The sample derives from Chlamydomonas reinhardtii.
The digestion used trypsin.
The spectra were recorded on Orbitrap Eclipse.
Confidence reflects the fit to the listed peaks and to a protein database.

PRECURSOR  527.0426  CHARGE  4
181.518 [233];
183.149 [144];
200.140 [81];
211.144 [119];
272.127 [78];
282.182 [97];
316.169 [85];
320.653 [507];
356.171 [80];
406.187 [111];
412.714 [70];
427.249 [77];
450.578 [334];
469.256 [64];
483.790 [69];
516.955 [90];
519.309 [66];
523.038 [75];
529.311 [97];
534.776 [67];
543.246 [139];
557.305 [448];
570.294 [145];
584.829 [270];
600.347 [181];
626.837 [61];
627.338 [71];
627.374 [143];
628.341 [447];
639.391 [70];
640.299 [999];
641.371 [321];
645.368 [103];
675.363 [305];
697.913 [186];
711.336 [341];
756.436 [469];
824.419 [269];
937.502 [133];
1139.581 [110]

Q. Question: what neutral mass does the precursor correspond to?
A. 2104.141 Da, i.e. (m/z − 1.00728) × 4.

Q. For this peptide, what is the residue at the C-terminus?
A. The residue is arginine (R).

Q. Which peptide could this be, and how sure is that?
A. RGTLEAKPLAMLLAPHC(cam)AR (very high)

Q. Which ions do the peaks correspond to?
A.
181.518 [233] n/a;
183.149 [144] int. PL-CO;
200.140 [81] int. AK;
211.144 [119] int. PL;
272.127 [78] y4++;
282.182 [97] int. PLA;
316.169 [85] int. LAM;
320.653 [507] y5++;
356.171 [80] y6++;
406.187 [111] y3;
412.714 [70] y7++;
427.249 [77] b8++;
450.578 [334] y12+++;
469.256 [64] y8++;
483.790 [69] b9++;
516.955 [90] y14+++;
519.309 [66] b10++;
523.038 [75] n/a;
529.311 [97] a5;
534.776 [67] y9++;
543.246 [139] y4;
557.305 [448] b5;
570.294 [145] y10++;
584.829 [270] b11++;
600.347 [181] a6;
626.837 [61] y11++;
627.338 [71] y11++ isotope;
627.374 [143] n/a;
628.341 [447] b6;
639.391 [70] int. PLAMLL;
640.299 [999] y5;
641.371 [321] b12++;
645.368 [103] n/a;
675.363 [305] y12++;
697.913 [186] b13++;
711.336 [341] y6;
756.436 [469] b7;
824.419 [269] y7;
937.502 [133] y8;
1139.581 [110] y10

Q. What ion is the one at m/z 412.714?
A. The annotation at m/z 412.714 is y7++, which stands for the last 7 residues (LAPHCAR), charge 2+.

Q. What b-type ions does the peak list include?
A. b5, b6, b7, b8, b9, b10, b11, b12 and b13.

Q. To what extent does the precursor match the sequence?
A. The error is +0.7 ppm, given a calculated m/z of 527.0422.